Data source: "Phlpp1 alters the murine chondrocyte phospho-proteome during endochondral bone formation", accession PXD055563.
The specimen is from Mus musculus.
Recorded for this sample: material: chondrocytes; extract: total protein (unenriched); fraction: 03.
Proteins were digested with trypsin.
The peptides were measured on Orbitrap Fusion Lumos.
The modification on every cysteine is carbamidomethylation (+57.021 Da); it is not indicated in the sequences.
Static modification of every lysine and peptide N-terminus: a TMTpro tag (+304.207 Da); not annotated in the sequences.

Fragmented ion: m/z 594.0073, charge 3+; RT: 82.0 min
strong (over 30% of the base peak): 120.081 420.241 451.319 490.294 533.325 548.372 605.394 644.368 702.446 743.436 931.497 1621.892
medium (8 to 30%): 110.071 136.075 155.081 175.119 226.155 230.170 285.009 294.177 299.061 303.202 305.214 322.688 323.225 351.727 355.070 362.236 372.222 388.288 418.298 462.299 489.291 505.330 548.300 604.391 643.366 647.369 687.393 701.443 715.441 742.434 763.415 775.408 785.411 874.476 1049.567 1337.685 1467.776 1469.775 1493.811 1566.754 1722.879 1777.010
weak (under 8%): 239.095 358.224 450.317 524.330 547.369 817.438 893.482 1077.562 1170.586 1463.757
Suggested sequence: GQPGVMGFPGPK
Confidence: almost certain, 99%
Molecular formula: C69[13C]14H132N16[15N]4O20S; Intensity explained: 52%; Backbone bonds with an ion: 10 of 11; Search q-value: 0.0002; Observed mass: 1779.000 Da; Order not shown by the fragments: P3-G4
Fragment assignments:
120.081 imm F
155.081 internal PG
303.202 y3++
305.214 intact tag
351.727 y4++
362.236 b1
451.319 y1
462.299 a2
490.294 b2
548.372 y2
605.394 y3
644.368 b4
702.446 y4
715.441 a5
743.436 b5
874.476 b6
931.497 b7